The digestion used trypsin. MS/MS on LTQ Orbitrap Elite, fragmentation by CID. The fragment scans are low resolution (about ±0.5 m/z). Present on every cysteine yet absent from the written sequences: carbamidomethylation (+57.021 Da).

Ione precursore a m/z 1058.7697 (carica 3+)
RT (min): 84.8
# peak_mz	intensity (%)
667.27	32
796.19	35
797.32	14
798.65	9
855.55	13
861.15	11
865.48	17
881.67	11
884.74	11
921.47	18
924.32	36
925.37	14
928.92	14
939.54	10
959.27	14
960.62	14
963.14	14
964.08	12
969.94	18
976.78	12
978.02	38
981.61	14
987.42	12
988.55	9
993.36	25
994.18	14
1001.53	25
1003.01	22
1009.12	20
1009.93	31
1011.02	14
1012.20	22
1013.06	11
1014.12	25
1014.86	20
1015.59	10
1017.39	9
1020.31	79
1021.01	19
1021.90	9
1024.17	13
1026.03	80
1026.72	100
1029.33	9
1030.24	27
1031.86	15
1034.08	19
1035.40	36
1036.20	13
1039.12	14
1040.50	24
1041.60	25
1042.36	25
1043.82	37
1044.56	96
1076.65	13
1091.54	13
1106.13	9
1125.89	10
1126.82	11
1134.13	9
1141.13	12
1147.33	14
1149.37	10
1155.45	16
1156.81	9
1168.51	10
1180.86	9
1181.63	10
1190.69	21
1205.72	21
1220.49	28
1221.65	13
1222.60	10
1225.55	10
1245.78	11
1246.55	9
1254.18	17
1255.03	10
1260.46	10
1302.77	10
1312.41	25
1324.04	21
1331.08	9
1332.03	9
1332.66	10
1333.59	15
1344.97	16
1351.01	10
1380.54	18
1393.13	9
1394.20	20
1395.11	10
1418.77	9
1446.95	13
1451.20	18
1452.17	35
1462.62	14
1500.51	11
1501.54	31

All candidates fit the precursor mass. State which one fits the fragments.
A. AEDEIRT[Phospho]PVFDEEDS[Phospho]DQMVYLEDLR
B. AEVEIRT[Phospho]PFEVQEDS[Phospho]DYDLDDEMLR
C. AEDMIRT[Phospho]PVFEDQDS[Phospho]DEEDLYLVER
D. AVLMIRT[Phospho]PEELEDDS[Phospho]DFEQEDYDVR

Option D: AVLMIRT[Phospho]PEELEDDS[Phospho]DFEQEDYDVR. Matches among the b and y ions: 4 for A, 5 for B, 5 for C and 22 for D.

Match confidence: confident
Explained peaks: 667.27 is y(5)+ | 796.19 is y(6)+ | 797.32 is y(6)+ iso1 | 865.48 is b(7)+ | 921.47 is y(14)++ or b(15)-H2O++ | 924.32 is y(7)+ | 925.37 is y(7)+ iso1 | 978.02 is y(15)++ | 1026.03 is parent-H3PO4+++ | 1035.40 is y(24)+++ or y(8)-H2O+ | 1091.54 is b(9)+ | 1125.89 is b(18)++ | 1141.13 is b(19)-H3PO4++ | 1155.45 is y(18)++ | 1220.49 is b(10)+ | 1221.65 is b(10)+ iso1 | 1324.04 is y(20)++ | 1333.59 is b(11)+ | 1380.54 is y(21)++ | 1451.20 is b(23)++ | 1462.62 is b(12)+ | 1500.51 is b(24)++